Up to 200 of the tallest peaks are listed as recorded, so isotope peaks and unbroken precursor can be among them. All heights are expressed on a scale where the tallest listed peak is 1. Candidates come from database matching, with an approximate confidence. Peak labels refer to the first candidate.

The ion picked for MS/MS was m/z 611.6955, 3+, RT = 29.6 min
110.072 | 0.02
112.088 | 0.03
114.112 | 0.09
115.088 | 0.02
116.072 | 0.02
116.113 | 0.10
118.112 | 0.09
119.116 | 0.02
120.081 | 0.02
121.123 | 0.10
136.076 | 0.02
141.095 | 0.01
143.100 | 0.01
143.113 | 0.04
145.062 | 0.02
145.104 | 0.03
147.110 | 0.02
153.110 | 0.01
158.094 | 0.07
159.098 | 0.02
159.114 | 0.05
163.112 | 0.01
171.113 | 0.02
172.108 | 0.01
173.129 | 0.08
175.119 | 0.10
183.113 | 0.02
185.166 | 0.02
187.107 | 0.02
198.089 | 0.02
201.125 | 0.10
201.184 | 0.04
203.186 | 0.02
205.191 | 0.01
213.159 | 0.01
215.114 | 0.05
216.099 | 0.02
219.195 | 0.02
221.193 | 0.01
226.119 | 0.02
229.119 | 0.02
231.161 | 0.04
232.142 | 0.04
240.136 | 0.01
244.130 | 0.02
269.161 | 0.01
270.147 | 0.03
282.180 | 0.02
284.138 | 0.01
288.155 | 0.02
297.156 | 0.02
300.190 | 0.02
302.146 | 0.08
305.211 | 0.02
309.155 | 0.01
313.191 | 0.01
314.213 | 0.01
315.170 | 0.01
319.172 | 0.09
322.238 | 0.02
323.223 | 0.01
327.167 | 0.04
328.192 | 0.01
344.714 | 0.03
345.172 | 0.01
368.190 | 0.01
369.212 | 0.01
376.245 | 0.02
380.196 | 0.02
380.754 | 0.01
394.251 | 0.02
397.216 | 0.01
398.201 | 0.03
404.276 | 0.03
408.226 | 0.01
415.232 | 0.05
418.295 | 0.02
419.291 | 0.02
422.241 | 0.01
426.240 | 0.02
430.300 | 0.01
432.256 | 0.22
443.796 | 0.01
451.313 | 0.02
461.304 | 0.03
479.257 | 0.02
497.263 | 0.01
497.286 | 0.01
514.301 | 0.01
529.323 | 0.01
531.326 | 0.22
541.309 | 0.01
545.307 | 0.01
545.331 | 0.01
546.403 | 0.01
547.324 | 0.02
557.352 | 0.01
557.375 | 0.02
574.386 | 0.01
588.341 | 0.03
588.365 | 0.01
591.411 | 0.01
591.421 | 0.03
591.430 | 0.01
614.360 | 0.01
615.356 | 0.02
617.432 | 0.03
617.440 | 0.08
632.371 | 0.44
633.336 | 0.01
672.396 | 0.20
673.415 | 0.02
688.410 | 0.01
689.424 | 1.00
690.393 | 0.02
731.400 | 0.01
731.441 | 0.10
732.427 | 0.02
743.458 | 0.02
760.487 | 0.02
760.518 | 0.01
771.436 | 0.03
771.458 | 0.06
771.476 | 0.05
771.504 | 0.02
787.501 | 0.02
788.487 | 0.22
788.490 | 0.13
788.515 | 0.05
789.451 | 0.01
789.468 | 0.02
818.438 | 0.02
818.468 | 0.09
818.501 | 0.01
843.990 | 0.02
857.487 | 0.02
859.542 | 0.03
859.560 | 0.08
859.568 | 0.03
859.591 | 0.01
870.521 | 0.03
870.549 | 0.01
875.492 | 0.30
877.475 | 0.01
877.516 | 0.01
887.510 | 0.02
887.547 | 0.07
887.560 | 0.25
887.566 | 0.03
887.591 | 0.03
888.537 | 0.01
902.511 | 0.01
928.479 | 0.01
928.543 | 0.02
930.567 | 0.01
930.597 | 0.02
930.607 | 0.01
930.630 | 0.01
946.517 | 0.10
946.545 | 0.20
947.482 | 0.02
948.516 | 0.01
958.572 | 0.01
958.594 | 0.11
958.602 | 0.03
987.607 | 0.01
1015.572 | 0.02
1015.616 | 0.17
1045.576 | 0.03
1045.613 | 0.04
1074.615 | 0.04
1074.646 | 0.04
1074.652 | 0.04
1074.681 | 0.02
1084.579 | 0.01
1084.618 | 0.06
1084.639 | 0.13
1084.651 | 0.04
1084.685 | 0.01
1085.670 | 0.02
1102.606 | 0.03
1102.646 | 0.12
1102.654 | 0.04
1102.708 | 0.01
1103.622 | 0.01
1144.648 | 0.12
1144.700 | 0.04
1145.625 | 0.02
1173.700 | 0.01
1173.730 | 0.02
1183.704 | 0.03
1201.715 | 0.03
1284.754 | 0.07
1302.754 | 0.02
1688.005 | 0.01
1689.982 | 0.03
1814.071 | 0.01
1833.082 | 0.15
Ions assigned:
- b3, 689.424
- y6, 632.371
- y9, 875.492
- b5, 887.560
- y4, 432.256
- y5, 531.326
- y10, 946.545
- b3-NH3, 672.396
- b7, 1015.616
- precursor, 1833.082
- b4, 788.490
- b8-H2O, 1084.639
- y12, 1144.648
- tag reporter, 116.113
- y7, 731.441
- y1, 175.119
- internal VT, 201.125
- tag reporter, 114.112
- y3, 319.172
- tag reporter, 118.112
- y8, 818.468
- y3-NH3, 302.146
- internal VT-CO, 173.129
- y1-NH3, 158.094
- b10-H2O, 1284.754
- b4-NH3, 771.458
- y4-NH3, 415.232
- y2-NH3, 215.114
- internal SV-CO, 159.114
- y11, 1045.613
- b8, 1102.654
- b1++, 231.161
- y2, 232.142
- a8, 1074.652
- a5, 859.568
- b9-H2O, 1183.704
- imm R-NH3, 112.088
- b6, 958.602
- internal SVT-H2O, 270.147
- b5-NH3, 870.521
- b9, 1201.715
- b10, 1302.754
- b2-NH3, 557.375
- tag reporter, 119.116
- internal VT-H2O, 183.113
- internal GSV-H2O, 226.119
- a9, 1173.730
- internal AGS-H2O, 198.089
- internal VTV-H2O, 282.180
- cleaved tag, 305.211
- internal VL-CO, 185.166
- internal AGS, 216.099
- y6-NH3, 615.356
- internal SV, 187.107
- internal GS, 145.062
- internal SVT, 288.155
- y9-H2O, 857.487
- internal VTV, 300.190
- internal LD, 229.119
- internal VA, 171.113
- internal GSV, 244.130
- y5-NH3, 514.301
- y6-H2O, 614.360
- a6, 930.607
- a2, 546.403
- internal VL, 213.159
Best hit: (itraq8)-RLDVVAGSVTVLSGR, probability 0.99
PTMs: an iTRAQ 8-plex tag on the N-terminus | Error: -7.6 ppm | Matched intensity: 64% | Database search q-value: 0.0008 | Source protein: Elastin microfibril interfacer 1 (EMILIN1, A0ABI7XES5) | Position in protein: 374-388 | Protein's organism: Felis catus | Measured neutral mass: 1832.065 Da

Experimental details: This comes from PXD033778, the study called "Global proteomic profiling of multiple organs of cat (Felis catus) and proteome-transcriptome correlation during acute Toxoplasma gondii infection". This sample is of Felis catus origin. Recorded for this sample: time: 7 days post-infection. Enzymatic digestion was performed using trypsin. Instrument of acquisition: TripleTOF 5600.